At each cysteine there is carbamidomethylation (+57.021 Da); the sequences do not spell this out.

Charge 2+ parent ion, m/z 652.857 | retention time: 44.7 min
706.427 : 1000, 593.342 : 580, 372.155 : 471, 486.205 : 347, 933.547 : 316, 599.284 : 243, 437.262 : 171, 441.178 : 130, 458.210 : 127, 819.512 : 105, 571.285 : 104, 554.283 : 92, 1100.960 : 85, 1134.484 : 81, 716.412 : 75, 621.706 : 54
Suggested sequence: (-17.03)-QLM(+15.99)NILGVVYR
Probability: 90%
Theoretical neutral mass: 1303.6958 Da
Cleavages seen: 4 of 10
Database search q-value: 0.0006
Neutral mass: 1303.699 Da
Residues the ladder does not order: Q1-M3, G7-R11
Ion assignments:
- y_5, 593.342
- y_6, 706.427
- y_7, 819.512
- y_8, 933.547
- b_3, 372.155
- b_4, 486.205
- b_5, 599.284
- a_4, 458.210

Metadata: Sample: Arabidopsis thaliana. Thylakoids pelleted from leaf homogenate; plastoglobules released by sonication and floated on sucrose, lyophilized; SDS-PAGE, lanes cut into 7 or 9 slices, in-gel trypsin digestion; label-free nano-LC-MS/MS on Q Exactive. The digestion used trypsin. The data come from Q Exactive.